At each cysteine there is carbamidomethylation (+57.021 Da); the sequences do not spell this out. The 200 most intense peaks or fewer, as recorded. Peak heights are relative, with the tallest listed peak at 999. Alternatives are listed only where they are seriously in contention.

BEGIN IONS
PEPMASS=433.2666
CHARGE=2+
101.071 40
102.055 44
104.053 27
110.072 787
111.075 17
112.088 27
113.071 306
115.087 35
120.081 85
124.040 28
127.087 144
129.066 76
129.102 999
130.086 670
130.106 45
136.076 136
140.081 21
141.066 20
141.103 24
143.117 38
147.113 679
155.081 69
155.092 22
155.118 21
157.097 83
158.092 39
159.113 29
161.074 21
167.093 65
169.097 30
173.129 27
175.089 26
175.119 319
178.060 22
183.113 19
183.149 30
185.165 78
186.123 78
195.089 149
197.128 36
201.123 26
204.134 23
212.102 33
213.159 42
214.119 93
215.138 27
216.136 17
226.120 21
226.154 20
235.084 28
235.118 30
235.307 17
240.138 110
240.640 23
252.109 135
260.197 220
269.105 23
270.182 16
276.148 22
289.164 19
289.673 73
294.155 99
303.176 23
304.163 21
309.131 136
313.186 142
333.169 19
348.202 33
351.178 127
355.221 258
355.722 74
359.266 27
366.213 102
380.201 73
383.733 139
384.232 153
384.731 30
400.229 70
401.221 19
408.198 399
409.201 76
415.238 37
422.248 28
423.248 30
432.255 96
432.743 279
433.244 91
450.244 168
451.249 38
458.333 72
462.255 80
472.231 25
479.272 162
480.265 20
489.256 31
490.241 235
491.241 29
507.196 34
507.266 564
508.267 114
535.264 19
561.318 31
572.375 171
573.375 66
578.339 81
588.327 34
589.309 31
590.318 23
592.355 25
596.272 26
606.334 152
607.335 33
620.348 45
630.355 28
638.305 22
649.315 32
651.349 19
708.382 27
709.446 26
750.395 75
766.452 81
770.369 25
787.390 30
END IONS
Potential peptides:
* VGHNVVIK, high
PTMs: none
Theoretical neutral mass: 864.5181 Da
Error: +0.6 ppm
Matched intensity: 67%
Bonds covered: 7 of 7
Residues the ladder does not order: none
What each peak is: immonium H at 110.072; immonium H+i at 111.075; a2 at 129.102; y1-NH3 at 130.086; a2+i at 130.106; y1 at 147.113; b2 at 157.097; GH-CO internal at 167.093; VI-CO internal at 185.165; NV-CO internal at 186.123; GH internal at 195.089; VI internal at 213.159; NV internal at 214.119; HN internal at 252.109; y2 at 260.197; b3-H2O at 276.148; b3 at 294.155; GHN internal at 309.131; NVV internal at 313.186; HNV internal at 351.178; y6²⁺ at 355.221; y6²⁺+i at 355.722; y3 at 359.266; a4 at 380.201; y7²⁺ at 383.733; b4 at 408.198; b4+i at 409.201; HNVV internal at 450.244; HNVV internal+i at 451.249; y4 at 458.333; a5 at 479.272; b5-H2O at 489.256; b5-NH3 at 490.241; b5-NH3+i at 491.241; b5 at 507.266; b5+i at 508.267; y5 at 572.375; y5+i at 573.375; a6 at 578.339; b6-H2O at 588.327; b6-NH3 at 589.309; b6-NH3+i at 590.318; b6 at 606.334; b6+i at 607.335; y7 at 766.452

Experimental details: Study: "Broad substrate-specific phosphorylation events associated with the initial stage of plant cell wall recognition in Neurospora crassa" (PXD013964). Origin (species): Neurospora crassa. Sample conditions: strain: FGSC 2489; genotype: wild type; medium: Vogel's salts, pre-grown on 2% sucrose; treatment: glucomannodextrins; dose: 2 mM; time: 2 minute. Proteins were cut into peptides with trypsin. Spectra were acquired on Q Exactive.